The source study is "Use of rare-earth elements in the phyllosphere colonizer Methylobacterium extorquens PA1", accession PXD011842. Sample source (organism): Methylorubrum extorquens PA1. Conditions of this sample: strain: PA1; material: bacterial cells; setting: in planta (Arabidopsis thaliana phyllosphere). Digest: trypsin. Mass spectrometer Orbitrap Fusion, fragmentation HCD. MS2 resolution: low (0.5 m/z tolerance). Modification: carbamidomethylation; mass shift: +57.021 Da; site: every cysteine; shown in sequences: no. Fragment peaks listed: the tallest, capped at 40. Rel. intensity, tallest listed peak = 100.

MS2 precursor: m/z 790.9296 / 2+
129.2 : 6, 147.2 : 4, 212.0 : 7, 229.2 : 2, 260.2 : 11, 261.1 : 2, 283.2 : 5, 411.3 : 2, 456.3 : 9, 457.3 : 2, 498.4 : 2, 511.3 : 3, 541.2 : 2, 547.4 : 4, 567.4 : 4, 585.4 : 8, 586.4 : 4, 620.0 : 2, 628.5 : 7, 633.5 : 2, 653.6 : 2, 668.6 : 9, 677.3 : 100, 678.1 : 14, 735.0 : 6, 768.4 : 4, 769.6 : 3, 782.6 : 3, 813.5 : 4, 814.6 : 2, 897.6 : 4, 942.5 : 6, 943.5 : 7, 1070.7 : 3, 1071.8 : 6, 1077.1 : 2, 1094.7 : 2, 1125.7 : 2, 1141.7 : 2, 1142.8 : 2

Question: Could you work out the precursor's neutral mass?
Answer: M = (m/z − 1.00728) × 2 = 1579.845 Da.

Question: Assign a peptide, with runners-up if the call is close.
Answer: {"LDPNAKEIDEPVLK": "99%"}

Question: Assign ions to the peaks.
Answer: 677.3 [y12^2]; 260.2 [y2]; 456.3 [y4]; 585.4 [y5]; 628.5 [y11^2]; 129.2 [y1-H2O]; 942.5 [y8]; 768.4 [b7]; 813.5 [y7]; 567.4 [y5-H2O]; 586.4 [y5 iso1]; 147.2 [y1]; 511.3 [b5]; 1070.7 [y9]; 814.6 [y7 iso1]; 229.2 [b2]; 457.3 [y4 iso1]; 1141.7 [y10]

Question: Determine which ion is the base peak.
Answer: That's y12^2 at m/z 677.3, in other words the last 12 residues (PNAKEIDEPVLK), charge 2+.

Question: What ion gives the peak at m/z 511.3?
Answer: The m/z 511.3 peak is b5, meaning the first 5 residues (LDPNA), charge 1+.

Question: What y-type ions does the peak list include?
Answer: y1, y2, y4, y5, y7, y8, y9, y10, y11 and y12.

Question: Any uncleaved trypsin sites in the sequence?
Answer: 1 skipped, after K6.